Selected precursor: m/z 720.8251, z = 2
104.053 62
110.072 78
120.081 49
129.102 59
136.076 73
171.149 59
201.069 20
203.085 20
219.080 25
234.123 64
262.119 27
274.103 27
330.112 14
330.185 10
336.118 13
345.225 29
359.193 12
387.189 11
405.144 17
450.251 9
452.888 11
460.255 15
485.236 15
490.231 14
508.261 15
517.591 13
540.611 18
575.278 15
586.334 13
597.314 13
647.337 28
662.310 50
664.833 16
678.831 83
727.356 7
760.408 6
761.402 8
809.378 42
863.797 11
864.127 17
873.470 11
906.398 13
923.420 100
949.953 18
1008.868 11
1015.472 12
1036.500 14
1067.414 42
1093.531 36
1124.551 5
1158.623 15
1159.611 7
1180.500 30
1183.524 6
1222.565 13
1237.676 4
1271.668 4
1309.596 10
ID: MSEGINFSDDLGR
Confidence: confident, 99%
PTMs: none; Calculated mass: 1439.6351 Da; Bonds covered: 10 of 12; Order taken from the database: L11-R13
Assignments: 104.053 is imm(M), 120.081 is imm(F), 201.069 is b2-H2O+, 219.080 is b2+, 274.103 is internal-SEG, 330.112 is b3-H2O+, 345.225 is y3+, 387.189 is internal-SEGI, 405.144 is b4+, 460.255 is y4+, 575.278 is y5+, 662.310 is y6+, 809.378 is y7+, 906.398 is y8-NH3+, 923.420 is y8+, 1036.500 is y9+, 1093.531 is y10+, 1222.565 is y11+, 1309.596 is y12+

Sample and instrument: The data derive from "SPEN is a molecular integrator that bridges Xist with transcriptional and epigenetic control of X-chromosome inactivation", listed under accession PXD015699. Sample species: Mus musculus. Conditions of this sample: material: nuclear extract; extract: GFP-trap immunoprecipitate. The peptides result from digestion with trypsin. Fragmentation was carried out by HCD, with Q Exactive HF-X as the instrument.